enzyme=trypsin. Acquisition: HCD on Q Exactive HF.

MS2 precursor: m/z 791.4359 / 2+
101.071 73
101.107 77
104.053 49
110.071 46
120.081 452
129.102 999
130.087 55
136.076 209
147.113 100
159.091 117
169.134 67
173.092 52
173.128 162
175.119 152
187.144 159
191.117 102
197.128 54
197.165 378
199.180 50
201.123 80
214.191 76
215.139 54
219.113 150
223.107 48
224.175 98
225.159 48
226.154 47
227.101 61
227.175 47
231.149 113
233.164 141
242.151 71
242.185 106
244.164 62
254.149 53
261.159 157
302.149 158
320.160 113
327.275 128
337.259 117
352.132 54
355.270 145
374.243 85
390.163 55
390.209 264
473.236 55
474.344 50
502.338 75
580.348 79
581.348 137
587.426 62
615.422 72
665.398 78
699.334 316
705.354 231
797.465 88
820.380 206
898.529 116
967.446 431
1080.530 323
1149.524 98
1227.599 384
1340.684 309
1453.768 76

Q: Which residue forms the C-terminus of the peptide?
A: R, that is, arginine.

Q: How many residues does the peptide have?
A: 13 residues long.

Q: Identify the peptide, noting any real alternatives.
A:
- KIIFLFDTVDQSR (prob. 0.99)

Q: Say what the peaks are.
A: immonium Q = 101.071 | a1 = 101.107 | immonium F = 120.081 | internal-TV-CO = 173.128 | y1 = 175.119 | internal-II-CO = 199.180 | internal-TV = 201.123 | a2 = 214.191 | b2-H2O = 224.175 | b2-NH3 = 225.159 | internal-II = 227.175 | internal-IF-CO = 233.164 | b2 = 242.185 | internal-IF = 261.159 | a3 = 327.275 | b3-H2O = 337.259 | b3 = 355.270 | internal-IIF = 374.243 | y3 = 390.209 | a4 = 474.344 | b4 = 502.338 | a5 = 587.426 | b5 = 615.422 | y6 = 705.354 | y7 = 820.380 | y8 = 967.446 | y9 = 1080.530 | y10 = 1227.599 | y11 = 1340.684 | y12 = 1453.768

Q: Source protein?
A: Phosphoribosyltransferase domain-containing protein (PCOR1329_LOCUS46980, A0ABN9UB89, Prorocentrum cordatum), residues 548 to 560.

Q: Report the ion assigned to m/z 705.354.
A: The peak at m/z 705.354 comes from y6, that is, the last 6 residues (TVDQSR), charge 1+.

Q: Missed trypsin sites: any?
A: No cut occurred after K1, so the count is 1.

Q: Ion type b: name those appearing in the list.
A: b2, b3, b4 and b5.